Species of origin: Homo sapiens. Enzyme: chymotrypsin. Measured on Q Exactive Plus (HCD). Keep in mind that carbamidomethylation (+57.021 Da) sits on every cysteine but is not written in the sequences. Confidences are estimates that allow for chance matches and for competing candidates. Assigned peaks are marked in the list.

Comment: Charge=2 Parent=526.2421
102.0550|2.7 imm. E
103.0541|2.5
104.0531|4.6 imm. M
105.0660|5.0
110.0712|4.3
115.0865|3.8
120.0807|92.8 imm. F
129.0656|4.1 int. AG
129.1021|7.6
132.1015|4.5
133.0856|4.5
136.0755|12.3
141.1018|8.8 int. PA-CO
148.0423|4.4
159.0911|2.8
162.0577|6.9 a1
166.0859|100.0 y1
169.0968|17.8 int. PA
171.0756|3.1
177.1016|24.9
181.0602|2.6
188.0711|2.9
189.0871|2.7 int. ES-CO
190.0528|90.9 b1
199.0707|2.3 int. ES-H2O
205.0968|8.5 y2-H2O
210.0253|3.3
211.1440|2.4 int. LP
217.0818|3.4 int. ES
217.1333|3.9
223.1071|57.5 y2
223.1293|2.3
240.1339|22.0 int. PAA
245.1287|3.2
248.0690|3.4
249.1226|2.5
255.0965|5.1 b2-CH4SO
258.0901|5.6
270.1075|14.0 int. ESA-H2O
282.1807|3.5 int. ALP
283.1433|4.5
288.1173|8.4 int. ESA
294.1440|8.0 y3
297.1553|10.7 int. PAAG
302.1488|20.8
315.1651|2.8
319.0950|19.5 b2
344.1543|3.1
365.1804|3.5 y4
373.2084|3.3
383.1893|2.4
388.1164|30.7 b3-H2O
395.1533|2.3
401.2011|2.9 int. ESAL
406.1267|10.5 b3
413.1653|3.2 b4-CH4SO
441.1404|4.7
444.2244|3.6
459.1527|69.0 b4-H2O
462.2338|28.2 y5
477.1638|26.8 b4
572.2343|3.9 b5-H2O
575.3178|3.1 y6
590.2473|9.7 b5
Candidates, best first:
1) [Acetyl]-M[Oxidation]ESALPAAGF (0.99)
Mods: acetylation on the N-terminus and oxidation on M1
Chemical formula: C46H70N10O16S
Monoisotopic mass: 1050.4692 Da
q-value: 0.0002
Source protein: Very-long-chain 3-oxoacyl-CoA reductase (HSD17B12, Q53GQ0)
Organism: Homo sapiens
Precursor neutral mass: 1050.470 Da
Order taken from the database: none